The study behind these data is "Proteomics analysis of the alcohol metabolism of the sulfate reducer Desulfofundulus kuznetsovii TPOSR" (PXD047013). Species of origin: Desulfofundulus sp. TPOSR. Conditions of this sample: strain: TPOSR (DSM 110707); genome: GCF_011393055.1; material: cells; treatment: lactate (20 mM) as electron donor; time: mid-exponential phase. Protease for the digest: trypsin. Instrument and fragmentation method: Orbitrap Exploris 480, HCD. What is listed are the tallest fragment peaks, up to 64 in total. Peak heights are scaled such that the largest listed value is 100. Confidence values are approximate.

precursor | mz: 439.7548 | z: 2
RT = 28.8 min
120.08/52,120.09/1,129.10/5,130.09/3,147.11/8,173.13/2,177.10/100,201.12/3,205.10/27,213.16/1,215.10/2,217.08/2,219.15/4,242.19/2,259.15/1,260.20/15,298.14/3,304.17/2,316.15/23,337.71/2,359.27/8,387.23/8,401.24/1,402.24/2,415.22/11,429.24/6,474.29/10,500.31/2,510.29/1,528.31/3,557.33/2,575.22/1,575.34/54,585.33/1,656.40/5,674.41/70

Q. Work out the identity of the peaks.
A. 147.11 is y1+ +K; 260.20 is y2+ +L; 359.27 is y3+ +V; 474.29 is y4+ +D; 575.34 is y5+ +T; 674.41 is y6+ +V; 337.71 is y6++; 205.10 is b2+ +GF; 304.17 is b3+ +V; 129.10 is y1-H2O+; 130.09 is y1-NH3+; 242.19 is y2-H2O+; 557.33 is y5-H2O+; 656.40 is y6-H2O+; 402.24 is y7-H2O++; 177.10 is a2+; 173.13 is internal-VT-CO; 201.12 is internal-VT; 213.16 is internal-VL; 215.10 is internal-DV; 217.08 is internal-TD; 298.14 is internal-VTD-H2O; 316.15 is internal-VTD; 415.22 is internal-VTDV; 429.24 is internal-TDVL; 120.08 is imm. F

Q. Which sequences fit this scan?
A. GFVTDVLK - 0.99

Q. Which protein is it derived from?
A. Sulfide/dihydroorotate dehydrogenase-like FAD/NAD-binding protein (GFC01_07410, A0A6N7IRF3, Desulfofundulus thermobenzoicus), residues 165 to 172 (other genes whose proteins hold it: 1).

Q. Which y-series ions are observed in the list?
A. y1, y2, y3, y4, y5 and y6.

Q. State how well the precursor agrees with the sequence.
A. Against the calculated m/z of 439.7527, the error is +4.7 ppm.